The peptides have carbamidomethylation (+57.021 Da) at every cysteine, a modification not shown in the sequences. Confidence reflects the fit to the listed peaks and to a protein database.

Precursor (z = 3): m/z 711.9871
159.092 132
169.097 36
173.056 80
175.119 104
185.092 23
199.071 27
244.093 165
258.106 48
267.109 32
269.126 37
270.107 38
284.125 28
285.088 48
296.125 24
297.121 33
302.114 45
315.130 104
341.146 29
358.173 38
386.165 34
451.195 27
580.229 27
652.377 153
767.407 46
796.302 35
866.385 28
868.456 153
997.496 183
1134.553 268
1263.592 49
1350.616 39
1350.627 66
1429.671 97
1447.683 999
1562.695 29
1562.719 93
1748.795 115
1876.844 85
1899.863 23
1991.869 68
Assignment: AADGAWDPSEHETDFTTKR
Est. probability: 99%
Other contenders: -
Modified residues: none; Precursor error: -0.2 ppm; Share of listed intensity explained: 89%; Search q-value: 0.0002; Protein: DUF7871 domain-containing protein (BJF96_g6623, A0A2J8BZA9); Protein positions: 92-110; Organism: Verticillium dahliae; Neutral mass: 2132.939 Da; Order not shown by the fragments: F15-K18
Fragment ions:
159.092 132 W immonium
169.097 36 ?
173.056 80 internal DG
175.119 104 y1
185.092 23 internal PS
199.071 27 ?
244.093 165 internal ADG
258.106 48 b3
267.109 32 internal EH
269.126 37 ?
270.107 38 ?
284.125 28 ?
285.088 48 ?
296.125 24 ?
297.121 33 b4-H2O
302.114 45 internal WD
315.130 104 b4
341.146 29 ?
358.173 38 a5
386.165 34 b5
451.195 27 internal PSEH
580.229 27 ?
652.377 153 y5
767.407 46 y6
796.302 35 ?
866.385 28 y14-NH3^2
868.456 153 y7
997.496 183 y8
1134.553 268 y9
1263.592 49 y10
1350.616 39 ?
1350.627 66 y11
1429.671 97 y12-H2O
1447.683 999 y12
1562.695 29 ?
1562.719 93 y13
1748.795 115 y14
1876.844 85 y16
1899.863 23 ?
1991.869 68 y17

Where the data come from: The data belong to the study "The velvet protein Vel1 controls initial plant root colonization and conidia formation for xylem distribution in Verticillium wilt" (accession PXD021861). The biological source of the sample is Verticillium dahliae JR2. Peptides were generated by digestion with trypsin. Instrument used: Q Exactive HF. Charge deconvolution was applied to those fragments whose charge was readable.